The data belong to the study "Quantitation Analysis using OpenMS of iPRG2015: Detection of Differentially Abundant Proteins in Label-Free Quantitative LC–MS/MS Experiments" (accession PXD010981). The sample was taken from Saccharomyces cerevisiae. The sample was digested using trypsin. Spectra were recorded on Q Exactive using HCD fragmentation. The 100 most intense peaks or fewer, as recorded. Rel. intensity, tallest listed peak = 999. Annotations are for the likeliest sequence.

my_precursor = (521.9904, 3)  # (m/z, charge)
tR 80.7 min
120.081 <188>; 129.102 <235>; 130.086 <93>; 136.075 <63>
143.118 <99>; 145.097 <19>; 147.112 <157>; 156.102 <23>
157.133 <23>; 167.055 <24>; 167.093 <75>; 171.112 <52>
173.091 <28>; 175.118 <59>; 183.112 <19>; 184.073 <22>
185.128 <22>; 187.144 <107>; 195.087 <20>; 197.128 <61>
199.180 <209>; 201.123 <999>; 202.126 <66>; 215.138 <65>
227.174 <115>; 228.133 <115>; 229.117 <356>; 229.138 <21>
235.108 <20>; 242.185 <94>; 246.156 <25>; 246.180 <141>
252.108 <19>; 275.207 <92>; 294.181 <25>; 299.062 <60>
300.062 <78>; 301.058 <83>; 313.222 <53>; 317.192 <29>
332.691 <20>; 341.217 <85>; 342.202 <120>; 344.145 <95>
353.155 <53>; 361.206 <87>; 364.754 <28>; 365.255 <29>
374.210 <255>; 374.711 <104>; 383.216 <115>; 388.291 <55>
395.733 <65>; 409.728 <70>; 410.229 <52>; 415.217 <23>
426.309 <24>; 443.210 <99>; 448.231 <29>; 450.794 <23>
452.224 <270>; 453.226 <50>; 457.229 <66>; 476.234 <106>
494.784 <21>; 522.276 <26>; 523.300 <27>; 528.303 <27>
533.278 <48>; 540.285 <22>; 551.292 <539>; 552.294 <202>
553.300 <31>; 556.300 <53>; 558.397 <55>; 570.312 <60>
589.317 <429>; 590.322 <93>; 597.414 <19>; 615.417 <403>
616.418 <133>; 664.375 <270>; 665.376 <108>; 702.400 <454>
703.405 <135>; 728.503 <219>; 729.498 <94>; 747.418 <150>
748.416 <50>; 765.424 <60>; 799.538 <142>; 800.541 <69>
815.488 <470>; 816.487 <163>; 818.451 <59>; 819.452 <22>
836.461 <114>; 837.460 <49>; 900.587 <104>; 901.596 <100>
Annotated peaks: y1 +K at 147.11, y2 +K at 275.21, y3 +L at 388.29, y5 +GI at 558.40, y6 +G at 615.42, y7 +L at 728.50, y7^2 at 364.75, y8 +A at 799.54, y9 +T at 900.59, y9^2 at 450.79, b2 +H[+57.0215]G at 252.11, b3 +T at 353.16, b4 +V at 452.22, b5 +V at 551.29, b6 +L at 664.38, b6^2 at 332.69, b7 +T at 765.42, b7^2 at 383.22, b8 +A at 836.46, y1-H2O at 129.10, y1-NH3 at 130.09, b5-H2O at 533.28, b7-H2O at 747.42, b7-H2O^2 at 374.21, b8-H2O at 818.45, b8-H2O^2 at 409.73, b10-H2O^2 at 494.78, a1 at 167.09, a5 at 523.30, internal-LGG at 228.13, internal-LGGI at 341.22, internal-LGG M+1 at 229.14, b7-H2O^2 M+1 at 374.71, b8-H2O^2 M+1 at 410.23, b4 M+1 at 453.23, b5 M+1 at 552.29, b5 M+2 at 553.30, y6 M+1 at 616.42, b6 M+1 at 665.38, b7-H2O M+1 at 748.42, y8 M+1 at 800.54, b8-H2O M+1 at 819.45, b8 M+1 at 837.46, y9 M+1 at 901.60
Match: H[+57.0215]GTVVLTALGGILKK
Certainty: uncertain
Competing matches: [+57.0215]-HGTVVLTALGGILKK (outside chance)
These differ only in where the modification sits.
Source protein: Myoglobin (MB, P68082)
Location: 65-79
Organism: Equus caballus
Measured neutral mass: 1562.949 Da